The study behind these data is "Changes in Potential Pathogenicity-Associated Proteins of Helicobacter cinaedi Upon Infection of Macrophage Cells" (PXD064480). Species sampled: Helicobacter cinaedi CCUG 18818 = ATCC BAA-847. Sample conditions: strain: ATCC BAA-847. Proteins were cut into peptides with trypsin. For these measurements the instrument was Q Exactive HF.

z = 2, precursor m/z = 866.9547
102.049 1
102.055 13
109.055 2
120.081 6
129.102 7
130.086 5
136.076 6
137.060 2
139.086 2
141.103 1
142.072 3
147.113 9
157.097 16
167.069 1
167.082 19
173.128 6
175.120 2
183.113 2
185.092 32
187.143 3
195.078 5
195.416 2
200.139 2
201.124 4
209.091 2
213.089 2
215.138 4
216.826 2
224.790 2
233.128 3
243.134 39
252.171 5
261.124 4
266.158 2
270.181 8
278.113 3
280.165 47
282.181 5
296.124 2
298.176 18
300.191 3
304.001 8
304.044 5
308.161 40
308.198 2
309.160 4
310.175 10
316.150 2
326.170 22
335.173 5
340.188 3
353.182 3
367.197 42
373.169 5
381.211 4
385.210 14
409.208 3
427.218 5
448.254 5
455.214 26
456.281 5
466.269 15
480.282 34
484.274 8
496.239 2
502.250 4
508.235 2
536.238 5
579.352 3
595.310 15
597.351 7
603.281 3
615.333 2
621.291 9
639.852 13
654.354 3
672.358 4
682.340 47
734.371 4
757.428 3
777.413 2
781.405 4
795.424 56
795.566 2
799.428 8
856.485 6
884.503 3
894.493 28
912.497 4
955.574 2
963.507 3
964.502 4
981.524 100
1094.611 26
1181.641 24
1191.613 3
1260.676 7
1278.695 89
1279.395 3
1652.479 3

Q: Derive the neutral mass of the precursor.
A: 1731.895 Da [(m/z − 1.00728) × 2].

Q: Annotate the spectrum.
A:
y1	147.113
y2	310.175
y3	367.197
y4	480.282
y5	595.310
y6	682.340
y7	795.424
y8	894.493
y9	981.524
y10	1094.611
y11	1181.641
y12	1278.695
y12^2+	639.852
b2	213.089
b3	326.170
b4	455.214
y1-18	129.102
y1-17	130.086
y7-18	777.413
y9-18	963.507
y9-17	964.502
y12-18	1260.676
b2-18	195.078
b3-18	308.161
b6-18	621.291
b7-18	734.371
a2	185.092
a3	298.176
a4	427.218
internal-SI-28	173.128
internal-SI-18	183.113
internal-TL-28	187.143
internal-SI	201.124
internal-TL	215.138
internal-LE	243.134
internal-ISV-18	282.181
internal-ISV	300.191
internal-ISD	316.150
internal-LEP	340.188
internal-SDLG	373.169
internal-PSIS	385.210
internal-PSISV	484.274
Imm-E	102.055
Imm-Y	136.076

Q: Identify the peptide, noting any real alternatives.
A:
* [-17.0265]-QTLEPSISVISDLGYK: near certain

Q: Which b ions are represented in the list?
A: b2, b3 and b4.

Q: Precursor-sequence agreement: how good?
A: With a calculated m/z of 866.9538, the error comes to +1.0 ppm.

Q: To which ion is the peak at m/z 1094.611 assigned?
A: The m/z 1094.611 peak is y10, meaning the last 10 residues (ISVISDLGYK), charge 1+.

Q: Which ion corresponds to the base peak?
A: The signal at m/z 981.524 corresponds to y9, namely the last 9 residues (SVISDLGYK), charge 1+.